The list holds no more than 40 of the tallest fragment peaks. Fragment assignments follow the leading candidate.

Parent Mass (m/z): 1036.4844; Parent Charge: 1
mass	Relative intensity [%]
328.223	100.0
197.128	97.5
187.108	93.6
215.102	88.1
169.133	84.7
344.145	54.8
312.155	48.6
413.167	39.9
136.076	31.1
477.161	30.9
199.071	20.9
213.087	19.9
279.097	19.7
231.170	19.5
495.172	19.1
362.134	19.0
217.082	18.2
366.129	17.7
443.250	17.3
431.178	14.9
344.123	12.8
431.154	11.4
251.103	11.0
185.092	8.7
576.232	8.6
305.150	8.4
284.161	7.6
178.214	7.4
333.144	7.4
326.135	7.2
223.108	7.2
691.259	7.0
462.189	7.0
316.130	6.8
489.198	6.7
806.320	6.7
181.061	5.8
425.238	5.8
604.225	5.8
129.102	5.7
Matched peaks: 231.170: y2; 328.223: y3; 443.250: y4; 215.102: b2; 344.145: b3; 431.178: b4; 806.320: b7; 425.238: y4-H2O; 413.167: b4-H2O; 576.232: b5-H2O; 691.259: b6-H2O; 187.108: a2; 169.133: int(PV-CO); 185.092: int(DP-CO); 197.128: int(PV); 199.071: int(ES-H2O); 213.087: int(DP); 217.082: int(ES); 223.108: int(SY-CO); 251.103: int(SY); 279.097: int(YD); 312.155: int(DPV); 366.129: int(SYD); 495.172: int(ESYD); 136.076: immonium Y
Peptide: DVESYDPVL
Confidence: almost certain
PTMs: none
Formula: C46H69N9O18
Precursor error: +1.0 ppm
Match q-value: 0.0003
Source protein: Cytoplasmic dynein 1 heavy chain 1 (DYNC1H1, Q14204)
Residues: 3637-3645
Taxon: Homo sapiens
Stretches of unproven order: D1-V2, V8-L9

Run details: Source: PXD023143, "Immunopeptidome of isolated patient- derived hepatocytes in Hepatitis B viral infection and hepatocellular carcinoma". The origin of the sample is Homo sapiens. Digestion enzyme: none used. The mass spectrometer used was Orbitrap Fusion Lumos, with HCD as the fragmentation method.